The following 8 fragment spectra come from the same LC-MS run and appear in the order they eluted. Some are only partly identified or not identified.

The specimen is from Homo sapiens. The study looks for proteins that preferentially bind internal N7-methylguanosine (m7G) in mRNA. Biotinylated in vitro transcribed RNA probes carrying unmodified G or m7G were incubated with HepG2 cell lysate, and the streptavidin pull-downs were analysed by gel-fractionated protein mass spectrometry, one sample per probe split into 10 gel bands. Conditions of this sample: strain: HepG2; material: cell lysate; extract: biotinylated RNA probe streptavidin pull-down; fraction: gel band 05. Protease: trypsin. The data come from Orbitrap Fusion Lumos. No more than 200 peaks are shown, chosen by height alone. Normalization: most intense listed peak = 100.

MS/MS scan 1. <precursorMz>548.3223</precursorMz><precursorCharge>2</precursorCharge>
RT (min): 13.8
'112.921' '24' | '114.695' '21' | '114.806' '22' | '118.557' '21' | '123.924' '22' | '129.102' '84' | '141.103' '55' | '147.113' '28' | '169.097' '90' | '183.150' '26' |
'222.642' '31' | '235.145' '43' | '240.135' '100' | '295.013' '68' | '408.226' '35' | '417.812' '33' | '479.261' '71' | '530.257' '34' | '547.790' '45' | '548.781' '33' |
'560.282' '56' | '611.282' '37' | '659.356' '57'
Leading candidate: unidentified

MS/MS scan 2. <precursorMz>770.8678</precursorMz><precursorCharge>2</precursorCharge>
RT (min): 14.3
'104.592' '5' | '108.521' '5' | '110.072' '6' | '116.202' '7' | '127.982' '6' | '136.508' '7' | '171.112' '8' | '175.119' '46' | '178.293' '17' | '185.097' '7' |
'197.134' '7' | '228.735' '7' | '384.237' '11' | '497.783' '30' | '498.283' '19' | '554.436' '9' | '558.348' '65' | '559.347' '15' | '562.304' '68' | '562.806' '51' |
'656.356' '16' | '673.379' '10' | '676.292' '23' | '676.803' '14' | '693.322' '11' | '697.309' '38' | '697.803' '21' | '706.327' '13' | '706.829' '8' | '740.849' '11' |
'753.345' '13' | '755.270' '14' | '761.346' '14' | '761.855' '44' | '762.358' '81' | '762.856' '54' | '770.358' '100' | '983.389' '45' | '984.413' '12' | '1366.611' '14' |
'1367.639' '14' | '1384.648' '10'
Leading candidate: GNMDEAHIDQVRR
Reliability: very high
Ions assigned:
762.358  parent-NH3²⁺
562.304  y9²⁺
558.348  y4
762.856  parent-NH3²⁺ M+1
562.806  y9²⁺ M+1
175.119  y1
983.389  b9
761.855  parent-H2O²⁺
497.783  y8²⁺
498.283  y8²⁺ M+1
656.356  y5-NH3
559.347  y4 M+1
755.270  b7
1366.611  b12
384.237  int(QVR)
673.379  y5
110.072  imm H

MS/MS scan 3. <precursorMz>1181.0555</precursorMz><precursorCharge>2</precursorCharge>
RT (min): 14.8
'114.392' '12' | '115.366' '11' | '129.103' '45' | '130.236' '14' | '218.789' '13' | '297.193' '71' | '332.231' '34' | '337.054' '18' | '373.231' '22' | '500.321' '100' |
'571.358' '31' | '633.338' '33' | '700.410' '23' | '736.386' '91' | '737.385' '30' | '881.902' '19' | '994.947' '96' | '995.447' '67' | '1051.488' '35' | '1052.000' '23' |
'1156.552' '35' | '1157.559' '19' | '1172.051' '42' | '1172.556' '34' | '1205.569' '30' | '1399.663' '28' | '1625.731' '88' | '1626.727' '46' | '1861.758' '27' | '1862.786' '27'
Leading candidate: MKLPEHPEGGEPEDDEAPAKGK
Reliability: high
Ions assigned:
500.321  y5
994.947  y19²⁺
736.386  b6
1625.731  y16
297.193  int(PAK)
995.447  y19²⁺ M+1
1626.727  y16 M+1
129.103  y1-H2O
1172.051  parent-H2O²⁺
1156.552  y11
1051.488  y20²⁺
332.231  y3
1172.556  parent-H2O²⁺ M+1
571.358  y6
1205.569  b11
737.385  b6 M+1
700.410  y7
373.231  b3
1157.559  y11 M+1
881.902  y17²⁺

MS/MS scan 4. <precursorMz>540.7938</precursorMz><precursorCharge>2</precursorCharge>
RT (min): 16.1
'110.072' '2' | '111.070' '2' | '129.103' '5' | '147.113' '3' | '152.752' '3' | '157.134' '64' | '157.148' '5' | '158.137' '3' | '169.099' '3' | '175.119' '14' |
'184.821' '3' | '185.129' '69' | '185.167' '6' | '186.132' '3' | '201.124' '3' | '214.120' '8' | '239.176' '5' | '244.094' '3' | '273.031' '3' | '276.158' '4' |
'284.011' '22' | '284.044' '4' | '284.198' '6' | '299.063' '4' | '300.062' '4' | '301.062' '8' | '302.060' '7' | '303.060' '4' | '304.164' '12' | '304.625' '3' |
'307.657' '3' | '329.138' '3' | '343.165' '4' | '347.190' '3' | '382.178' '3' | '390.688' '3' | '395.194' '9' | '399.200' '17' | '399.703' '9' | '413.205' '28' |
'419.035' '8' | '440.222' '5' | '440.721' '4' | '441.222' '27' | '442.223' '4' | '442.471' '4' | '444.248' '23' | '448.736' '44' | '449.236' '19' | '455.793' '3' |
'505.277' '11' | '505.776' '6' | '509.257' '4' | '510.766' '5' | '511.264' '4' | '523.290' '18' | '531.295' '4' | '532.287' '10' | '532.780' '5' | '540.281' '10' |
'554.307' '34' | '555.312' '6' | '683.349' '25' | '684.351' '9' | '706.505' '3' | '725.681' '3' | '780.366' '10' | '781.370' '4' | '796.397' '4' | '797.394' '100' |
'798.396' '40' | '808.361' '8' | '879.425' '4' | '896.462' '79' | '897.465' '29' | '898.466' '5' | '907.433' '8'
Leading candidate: no confident match

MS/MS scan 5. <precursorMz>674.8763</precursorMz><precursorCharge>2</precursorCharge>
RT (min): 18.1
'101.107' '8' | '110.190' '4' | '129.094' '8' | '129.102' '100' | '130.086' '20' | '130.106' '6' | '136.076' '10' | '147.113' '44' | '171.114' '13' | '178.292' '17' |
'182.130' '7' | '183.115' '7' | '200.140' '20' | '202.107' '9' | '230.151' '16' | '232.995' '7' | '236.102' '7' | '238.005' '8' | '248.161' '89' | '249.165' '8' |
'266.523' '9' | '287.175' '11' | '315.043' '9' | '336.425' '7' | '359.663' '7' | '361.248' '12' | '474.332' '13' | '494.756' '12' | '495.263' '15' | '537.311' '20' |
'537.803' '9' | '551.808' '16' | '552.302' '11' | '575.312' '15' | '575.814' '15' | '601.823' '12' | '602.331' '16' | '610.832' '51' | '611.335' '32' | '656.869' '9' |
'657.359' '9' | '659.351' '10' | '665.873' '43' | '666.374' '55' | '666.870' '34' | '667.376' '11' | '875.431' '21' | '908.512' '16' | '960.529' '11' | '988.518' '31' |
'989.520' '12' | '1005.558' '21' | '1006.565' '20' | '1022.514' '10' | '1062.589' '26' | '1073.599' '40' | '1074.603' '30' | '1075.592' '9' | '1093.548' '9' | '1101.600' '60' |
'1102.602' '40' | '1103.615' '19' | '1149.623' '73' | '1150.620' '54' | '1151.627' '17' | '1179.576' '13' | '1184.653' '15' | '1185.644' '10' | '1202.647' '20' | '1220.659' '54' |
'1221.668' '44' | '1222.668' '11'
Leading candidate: not identified

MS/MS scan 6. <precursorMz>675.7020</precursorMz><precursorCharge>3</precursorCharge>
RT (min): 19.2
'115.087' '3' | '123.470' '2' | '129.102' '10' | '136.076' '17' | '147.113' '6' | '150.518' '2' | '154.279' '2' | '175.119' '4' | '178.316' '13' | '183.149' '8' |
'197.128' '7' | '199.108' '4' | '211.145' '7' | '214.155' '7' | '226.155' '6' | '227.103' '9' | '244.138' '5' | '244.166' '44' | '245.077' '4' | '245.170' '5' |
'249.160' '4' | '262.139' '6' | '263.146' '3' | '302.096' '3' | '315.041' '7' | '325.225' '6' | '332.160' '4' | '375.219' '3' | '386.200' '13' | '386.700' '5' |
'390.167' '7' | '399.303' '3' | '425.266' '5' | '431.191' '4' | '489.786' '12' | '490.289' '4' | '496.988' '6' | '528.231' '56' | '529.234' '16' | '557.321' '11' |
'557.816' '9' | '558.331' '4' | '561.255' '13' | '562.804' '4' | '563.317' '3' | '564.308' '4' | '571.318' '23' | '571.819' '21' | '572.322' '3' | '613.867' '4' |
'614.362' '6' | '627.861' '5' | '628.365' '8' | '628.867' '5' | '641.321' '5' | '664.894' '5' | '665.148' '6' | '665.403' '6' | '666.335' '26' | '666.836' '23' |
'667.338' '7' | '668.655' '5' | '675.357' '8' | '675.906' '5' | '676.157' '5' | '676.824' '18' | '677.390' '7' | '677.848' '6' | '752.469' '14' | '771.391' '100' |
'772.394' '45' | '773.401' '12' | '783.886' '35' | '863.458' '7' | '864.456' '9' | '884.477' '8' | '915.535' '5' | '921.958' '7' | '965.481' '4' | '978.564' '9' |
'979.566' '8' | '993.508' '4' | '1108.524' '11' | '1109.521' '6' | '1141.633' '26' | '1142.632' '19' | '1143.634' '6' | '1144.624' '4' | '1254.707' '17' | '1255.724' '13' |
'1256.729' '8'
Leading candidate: KPVKVEAPEYIPISDDPK
Reliability: very high
Ions assigned:
771.391  y7
528.231  int(PISDD)
772.394  y7 M+1
244.166  y2
1141.633  b10
571.318  b10²⁺
571.819  b10²⁺ M+1
1142.632  b10 M+1
1254.707  b11
136.076  imm Y
529.234  int(PISDD) M+1
752.469  b7
561.255  y5
386.200  y7²⁺
773.401  y7 M+2
489.786  b9²⁺
129.102  y1-H2O
978.564  b9
227.103  int(PE)
183.149  int(IP-CO)
979.566  b9 M+1
884.477  y8
390.167  int(PEY)
197.128  int(PV)
211.145  int(IP)
325.225  b3
226.155  b2
1143.634  b10 M+2
147.113  y1
386.700  y7²⁺ M+1
425.266  b8²⁺
627.861  b11²⁺
245.170  y2 M+1
199.108  int(PE-CO)
562.804  b10-NH3²⁺
490.289  b9²⁺ M+1
572.322  b10²⁺ M+2

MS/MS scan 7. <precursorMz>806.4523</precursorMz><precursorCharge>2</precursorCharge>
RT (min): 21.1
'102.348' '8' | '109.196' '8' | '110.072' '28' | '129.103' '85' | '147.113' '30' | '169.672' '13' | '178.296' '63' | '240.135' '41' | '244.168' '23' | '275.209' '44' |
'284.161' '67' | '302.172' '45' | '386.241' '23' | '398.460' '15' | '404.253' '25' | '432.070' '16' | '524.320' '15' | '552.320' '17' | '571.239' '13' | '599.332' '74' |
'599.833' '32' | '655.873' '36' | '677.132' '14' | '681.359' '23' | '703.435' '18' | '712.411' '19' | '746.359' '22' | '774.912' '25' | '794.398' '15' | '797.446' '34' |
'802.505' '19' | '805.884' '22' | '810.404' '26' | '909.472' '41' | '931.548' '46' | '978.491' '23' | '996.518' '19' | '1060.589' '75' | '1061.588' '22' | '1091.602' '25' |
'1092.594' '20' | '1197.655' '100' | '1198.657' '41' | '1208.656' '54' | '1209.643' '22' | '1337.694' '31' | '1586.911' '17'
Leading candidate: TSLLHEEVSLVEKK
Reliability: very high
Ions assigned:
1197.655  y10
129.103  y1-H2O
1060.589  y9
599.332  y10²⁺
284.161  b3-H2O
1208.656  b11
931.548  y8
302.172  b3
275.209  y2
909.472  b8
1198.657  y10 M+1
655.873  y11²⁺
797.446  parent-H2O²⁺
599.833  y10²⁺ M+1
1337.694  b12
147.113  y1
110.072  imm H
810.404  b7
404.253  y3
386.241  y3-H2O
978.491  b9-H2O
681.359  b6
1061.588  y9 M+1
712.411  y12²⁺
802.505  y7
996.518  b9
703.435  y6
552.320  b5
524.320  a5

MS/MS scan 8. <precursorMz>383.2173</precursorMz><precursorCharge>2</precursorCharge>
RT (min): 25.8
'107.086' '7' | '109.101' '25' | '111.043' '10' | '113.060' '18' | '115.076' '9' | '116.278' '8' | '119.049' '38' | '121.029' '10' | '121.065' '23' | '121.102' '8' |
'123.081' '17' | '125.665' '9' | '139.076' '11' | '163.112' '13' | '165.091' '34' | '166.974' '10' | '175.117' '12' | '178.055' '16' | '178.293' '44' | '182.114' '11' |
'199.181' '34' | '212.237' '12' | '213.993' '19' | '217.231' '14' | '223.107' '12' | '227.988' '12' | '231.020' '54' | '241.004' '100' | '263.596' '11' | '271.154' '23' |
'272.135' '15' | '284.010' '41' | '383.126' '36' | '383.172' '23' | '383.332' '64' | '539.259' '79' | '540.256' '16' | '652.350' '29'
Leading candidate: no confident match